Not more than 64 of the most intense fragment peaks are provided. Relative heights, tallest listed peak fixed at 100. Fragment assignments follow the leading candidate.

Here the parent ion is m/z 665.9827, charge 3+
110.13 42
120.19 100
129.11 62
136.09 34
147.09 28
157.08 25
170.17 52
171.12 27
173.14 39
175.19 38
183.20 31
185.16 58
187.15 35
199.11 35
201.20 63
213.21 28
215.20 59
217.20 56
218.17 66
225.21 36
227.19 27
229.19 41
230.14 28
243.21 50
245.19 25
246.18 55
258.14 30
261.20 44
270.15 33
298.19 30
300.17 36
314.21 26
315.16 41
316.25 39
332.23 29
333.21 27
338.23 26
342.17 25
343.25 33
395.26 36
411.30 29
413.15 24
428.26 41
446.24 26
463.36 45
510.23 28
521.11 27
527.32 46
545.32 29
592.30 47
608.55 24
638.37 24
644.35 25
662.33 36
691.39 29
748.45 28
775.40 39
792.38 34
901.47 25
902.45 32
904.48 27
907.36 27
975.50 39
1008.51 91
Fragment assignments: 147.09 [y(1) +K]; 261.20 [y(2) +N]; 332.23 [y(3) +A]; 463.36 [y(4) +M]; 592.30 [y(5) +E]; 691.39 [y(6) +V]; 792.38 [y(7) +T]; 907.36 [y(8) +D]; 1008.51 [y(9) +T]; 246.18 [b(2) +NM]; 446.24 [b(4) +SI]; 129.11 [y(1)-H2O]; 243.21 [y(2)-H2O]; 314.21 [y(3)-H2O]; 428.26 [b(4)-H2O]; 527.32 [b(5)-H2O]; 644.35 [b(12)-H2O++]; 218.17 [a(2)]; 315.16 [b(3)-H2O or y(3)-NH3]; 545.32 [b(5) or b(10)++]
Rank 1: NMSIVENTVTDTVEMANK
Certainty: confident, 99%
Alternative assignments: n/a
Molecular formula: C81H138N22O32S2; Error: -1.3 ppm; Matched intensity: 35%; Neutral mass: 1994.926 Da; Residues whose order the peaks leave open: N1-M2, S3-I4, V5-V9

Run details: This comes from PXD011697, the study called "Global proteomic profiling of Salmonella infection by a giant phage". Sample conditions: organism: Salmonella enterica serovar Typhimurium; material: cells; medium: M9CA medium with glucose. For digestion, trypsin was used. Recorded on Orbitrap Fusion Lumos. Fragment tolerance: 0.5 m/z.